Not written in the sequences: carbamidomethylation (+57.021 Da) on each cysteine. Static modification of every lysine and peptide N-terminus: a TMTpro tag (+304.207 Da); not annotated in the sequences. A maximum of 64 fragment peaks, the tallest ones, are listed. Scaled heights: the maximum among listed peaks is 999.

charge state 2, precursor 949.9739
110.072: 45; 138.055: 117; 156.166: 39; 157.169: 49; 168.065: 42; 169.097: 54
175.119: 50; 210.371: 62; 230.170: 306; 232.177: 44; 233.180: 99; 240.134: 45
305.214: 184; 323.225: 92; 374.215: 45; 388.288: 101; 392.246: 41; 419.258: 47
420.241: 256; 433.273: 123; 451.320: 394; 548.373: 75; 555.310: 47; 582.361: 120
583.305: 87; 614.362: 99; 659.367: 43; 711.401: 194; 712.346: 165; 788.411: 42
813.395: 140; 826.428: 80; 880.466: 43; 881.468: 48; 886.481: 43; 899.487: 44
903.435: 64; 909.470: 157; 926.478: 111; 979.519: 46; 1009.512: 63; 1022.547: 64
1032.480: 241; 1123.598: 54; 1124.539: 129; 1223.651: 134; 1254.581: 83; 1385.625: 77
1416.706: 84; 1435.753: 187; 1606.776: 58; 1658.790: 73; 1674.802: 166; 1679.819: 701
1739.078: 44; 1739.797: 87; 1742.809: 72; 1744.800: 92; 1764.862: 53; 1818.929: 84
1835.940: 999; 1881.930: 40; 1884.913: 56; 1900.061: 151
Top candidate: DYETLM[Oxidation]DEMK (confidence 0.99)
Calculated monoisotopic mass: 1897.9298 Da | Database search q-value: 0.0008 | Protein: MICOS complex subunit (APOOL, A0A9F2R287) | Organism: Python bivittatus | Neutral mass: 1897.933 Da | Residues whose order the peaks leave open: none
Ions assigned: 305.21 (intact tag), 392.25 (a1), 420.24 (b1), 451.32 (y1), 555.31 (a2), 582.36 (y2), 583.31 (b2), 711.40 (y3), 712.35 (b3), 813.40 (b4), 826.43 (y4), 909.47 (y5-CH4SO), 926.48 (b5), 1009.51 (b6-CH4SO), 1022.55 (y6-CH4SO), 1123.60 (y7-CH4SO), 1124.54 (b7-CH4SO)

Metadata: The sample analysed here came from Python bivittatus. The sample: material: heart ventricle tissue; mixed: pooled feeding timepoints (TMT multiplex). The protease here was trypsin. The peptides were measured on Q Exactive HF-X. Where isotope peaks gave a fragment's charge, it was converted to its singly charged m/z.